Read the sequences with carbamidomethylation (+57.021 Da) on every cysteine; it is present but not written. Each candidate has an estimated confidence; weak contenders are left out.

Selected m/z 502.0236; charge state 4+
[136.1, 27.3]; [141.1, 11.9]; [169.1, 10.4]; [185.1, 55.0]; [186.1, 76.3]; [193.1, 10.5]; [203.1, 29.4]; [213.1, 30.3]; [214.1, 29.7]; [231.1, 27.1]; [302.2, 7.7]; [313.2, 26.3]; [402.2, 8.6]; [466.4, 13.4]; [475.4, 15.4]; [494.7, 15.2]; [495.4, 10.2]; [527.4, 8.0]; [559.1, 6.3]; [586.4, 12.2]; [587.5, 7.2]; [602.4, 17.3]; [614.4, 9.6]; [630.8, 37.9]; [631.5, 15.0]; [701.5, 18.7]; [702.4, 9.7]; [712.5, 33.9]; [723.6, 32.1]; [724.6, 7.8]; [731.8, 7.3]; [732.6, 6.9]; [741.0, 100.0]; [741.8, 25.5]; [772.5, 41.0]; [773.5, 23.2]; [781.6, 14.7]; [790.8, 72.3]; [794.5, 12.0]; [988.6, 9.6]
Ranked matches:
1. NVVIVGYGSQGHAHALNLR [near certain]
Modified residues: none; Formula: C88H141N29O25; Theoretical neutral mass: 2004.0653 Da; Cleavages seen: 12 of 18; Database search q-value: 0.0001; Source protein: Ketol-acid reductoisomerase (NADP(+)) (ilvC, A9VZF3); Precursor neutral mass: 2004.065 Da; Order not shown by the fragments: N1-V3, S9-Q10, A15-L16, N17-R19
Peak labels:
402.2	y3 +NLR
586.4	y5 +AL
723.6	y6 +H
794.5	y7 +A
466.4	y8²⁺ +H
988.6	y9 +G
494.7	y9²⁺
602.4	y11²⁺ +SQ
630.8	y12²⁺ +G
712.5	y13²⁺ +Y
475.4	y13³⁺
741.0	y14²⁺ +G
790.8	y15²⁺ +V
527.4	y15³⁺
313.2	b3 +NVV
731.8	y14-H2O²⁺
781.6	y15-H2O²⁺
701.5	b14-H2O²⁺
186.1	a2
136.1	immonium Y
724.6	y6 13C

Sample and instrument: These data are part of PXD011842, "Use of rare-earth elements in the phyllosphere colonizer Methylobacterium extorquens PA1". Source organism: Methylorubrum extorquens PA1. Conditions of this sample: strain: PA1; material: bacterial cells. The peptides result from digestion with trypsin. Instrument: Orbitrap Fusion (fragmentation by HCD). Fragment tolerance: 0.5 m/z.